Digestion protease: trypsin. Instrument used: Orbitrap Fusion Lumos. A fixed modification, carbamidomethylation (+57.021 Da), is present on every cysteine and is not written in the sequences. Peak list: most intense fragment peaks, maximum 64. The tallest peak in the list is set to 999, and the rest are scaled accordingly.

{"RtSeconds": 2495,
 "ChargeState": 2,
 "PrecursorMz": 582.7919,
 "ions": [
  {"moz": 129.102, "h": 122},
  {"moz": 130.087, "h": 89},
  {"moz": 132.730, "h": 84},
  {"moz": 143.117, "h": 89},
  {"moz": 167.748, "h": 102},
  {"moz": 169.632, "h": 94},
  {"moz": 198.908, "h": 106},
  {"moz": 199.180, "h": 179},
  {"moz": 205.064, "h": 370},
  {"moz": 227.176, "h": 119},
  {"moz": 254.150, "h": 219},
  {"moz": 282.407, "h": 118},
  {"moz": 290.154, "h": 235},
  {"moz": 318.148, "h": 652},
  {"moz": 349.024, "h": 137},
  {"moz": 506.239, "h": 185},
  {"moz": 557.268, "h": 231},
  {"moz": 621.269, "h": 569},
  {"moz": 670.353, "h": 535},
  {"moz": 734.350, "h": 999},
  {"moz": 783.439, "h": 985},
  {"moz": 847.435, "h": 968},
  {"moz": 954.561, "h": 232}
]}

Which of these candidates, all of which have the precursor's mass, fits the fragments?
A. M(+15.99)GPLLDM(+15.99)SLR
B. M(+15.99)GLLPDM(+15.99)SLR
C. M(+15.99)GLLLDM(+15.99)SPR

C, which is M(+15.99)GLLLDM(+15.99)SPR. Matched b and y ions by option: 1 for A, 4 for B and 6 for C.

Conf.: almost certain, 99%
Ion assignments: [(199.180, "int. LL-CO"), (205.064, "b2"), (227.176, "int. LL"), (254.150, "b3-CH4SO"), (290.154, "a3"), (318.148, "b3"), (506.239, "y4"), (557.268, "y5-CH4SO"), (621.269, "y5"), (670.353, "y6-CH4SO"), (734.350, "y6"), (783.439, "y7-CH4SO"), (847.435, "y7")]